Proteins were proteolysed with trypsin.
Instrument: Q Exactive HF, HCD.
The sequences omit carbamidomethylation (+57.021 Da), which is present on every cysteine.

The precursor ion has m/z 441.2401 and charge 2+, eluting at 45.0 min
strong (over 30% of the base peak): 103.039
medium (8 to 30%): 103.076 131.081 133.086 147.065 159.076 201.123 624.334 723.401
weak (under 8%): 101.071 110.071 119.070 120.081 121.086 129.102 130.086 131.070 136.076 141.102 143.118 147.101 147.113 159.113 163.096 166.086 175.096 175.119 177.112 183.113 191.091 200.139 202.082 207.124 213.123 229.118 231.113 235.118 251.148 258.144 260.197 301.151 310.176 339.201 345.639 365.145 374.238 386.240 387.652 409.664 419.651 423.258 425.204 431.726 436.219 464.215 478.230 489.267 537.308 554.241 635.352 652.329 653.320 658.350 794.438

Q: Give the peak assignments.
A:
- y1, 147.11
- y2, 260.20
- y3, 423.26
- y4, 537.31
- y5, 624.33
- y6, 723.40
- y7, 794.44
- b2, 159.08
- b3, 258.14
- y1-H2O, 129.10
- y1-NH3, 130.09
- a2, 131.08
- internal VSN, 301.15
- internal SNY, 365.15
- internal VSNY, 464.22
- internal SNYI, 478.23
- immonium Y, 136.08

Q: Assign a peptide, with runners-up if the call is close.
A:
1. SAVSNYIK, high

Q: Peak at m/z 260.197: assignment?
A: Peak m/z 260.197 -> y2: the last 2 residues (IK), charge 1+.